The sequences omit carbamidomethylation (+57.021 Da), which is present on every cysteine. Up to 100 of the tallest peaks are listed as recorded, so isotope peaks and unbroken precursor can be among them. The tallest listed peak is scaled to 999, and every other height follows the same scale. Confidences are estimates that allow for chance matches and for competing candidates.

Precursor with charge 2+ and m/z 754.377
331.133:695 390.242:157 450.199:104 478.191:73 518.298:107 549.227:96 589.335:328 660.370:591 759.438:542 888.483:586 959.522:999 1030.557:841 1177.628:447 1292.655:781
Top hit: SQDFAAEVAAQTAAK - 99%
Modified residues: none; Formula: C64H102N18O24; Theoretical neutral mass: 1506.7314 Da; Matched intensity: 89%; Bonds covered: 10 of 14; Neutral mass: 1506.739 Da
Peak labels: y4 (390.242) | a4 (450.199) | b4 (478.191) | y5 (518.298) | b5 (549.227) | y6 (589.335) | y7 (660.370) | y8 (759.438) | y9 (888.483) | y10 (959.522) | y11 (1030.557) | y12 (1177.628) | y13 (1292.655)

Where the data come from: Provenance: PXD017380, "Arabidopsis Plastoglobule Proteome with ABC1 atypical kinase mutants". The sample is from Arabidopsis thaliana. The sample: strain: Col-0; time: 2.5 weeks growth; medium: soil, 16 hour photoperiod. Digest: trypsin. Data acquired on Q Exactive.